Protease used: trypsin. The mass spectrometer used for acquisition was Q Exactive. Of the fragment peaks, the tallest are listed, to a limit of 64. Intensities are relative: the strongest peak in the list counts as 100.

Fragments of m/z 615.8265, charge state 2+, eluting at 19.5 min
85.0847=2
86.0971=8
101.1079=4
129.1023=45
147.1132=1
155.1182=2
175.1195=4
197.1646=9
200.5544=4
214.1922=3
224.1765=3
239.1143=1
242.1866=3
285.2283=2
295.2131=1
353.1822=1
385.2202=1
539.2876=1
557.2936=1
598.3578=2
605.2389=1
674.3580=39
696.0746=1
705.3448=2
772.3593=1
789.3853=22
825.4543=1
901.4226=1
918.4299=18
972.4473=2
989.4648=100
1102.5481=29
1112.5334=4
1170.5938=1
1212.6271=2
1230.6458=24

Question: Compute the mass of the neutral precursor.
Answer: Computed: 1229.638 Da. Method: (m/z − 1.00728) × 2.

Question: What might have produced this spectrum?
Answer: KIAEDGTNNIR
Probability: 99%

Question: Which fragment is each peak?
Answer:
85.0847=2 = none
86.0971=8 = L/I immonium
101.1079=4 = a1
129.1023=45 = none
147.1132=1 = none
155.1182=2 = none
175.1195=4 = y1
197.1646=9 = none
200.5544=4 = none
214.1922=3 = a2
224.1765=3 = b2-H2O
239.1143=1 = none
242.1866=3 = b2
285.2283=2 = a3
295.2131=1 = b3-H2O
353.1822=1 = none
385.2202=1 = y3-NH3
539.2876=1 = b5-H2O
557.2936=1 = b5
598.3578=2 = none
605.2389=1 = none
674.3580=39 = y6
696.0746=1 = none
705.3448=2 = none
772.3593=1 = y7-NH3
789.3853=22 = y7
825.4543=1 = none
901.4226=1 = none
918.4299=18 = y8
972.4473=2 = y9-NH3
989.4648=100 = y9
1102.5481=29 = y10
1112.5334=4 = none
1170.5938=1 = none
1212.6271=2 = none
1230.6458=24 = p